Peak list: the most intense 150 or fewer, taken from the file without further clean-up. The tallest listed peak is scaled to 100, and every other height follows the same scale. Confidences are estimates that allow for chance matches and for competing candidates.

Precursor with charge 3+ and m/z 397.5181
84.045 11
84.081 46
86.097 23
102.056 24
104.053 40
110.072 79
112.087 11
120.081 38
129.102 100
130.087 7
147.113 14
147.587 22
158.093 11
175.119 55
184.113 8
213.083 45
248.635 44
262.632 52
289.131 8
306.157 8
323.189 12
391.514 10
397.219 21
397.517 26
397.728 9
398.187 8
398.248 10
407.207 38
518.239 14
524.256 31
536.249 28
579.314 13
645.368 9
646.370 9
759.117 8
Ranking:
  HRTEMETMR, probability 99%
Elemental formula: C46H79N17O16S2; Explained intensity: 52%; Bond coverage: 6 of 8; Precursor neutral mass: 1189.532 Da; Residues the ladder does not order: H1-R2, T3-E4
Peak assignments: 175.119 y1; 306.157 y2; 407.207 y3; 536.249 y4; 147.587 b2++; 524.256 b4; 262.632 b4++; 158.093 y1-NH3; 289.131 y2-NH3; 518.239 y4-H2O; 391.514 precursor-H2O+++; 397.517 precursor+++; 84.045 immonium E-H2O; 102.056 immonium E; 104.053 immonium M; 110.072 immonium H; 112.087 immonium R-NH3

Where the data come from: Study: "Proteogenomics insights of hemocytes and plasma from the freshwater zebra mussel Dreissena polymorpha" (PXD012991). Source organism: Dreissena polymorpha. Cleaved with trypsin. Run on Q Exactive.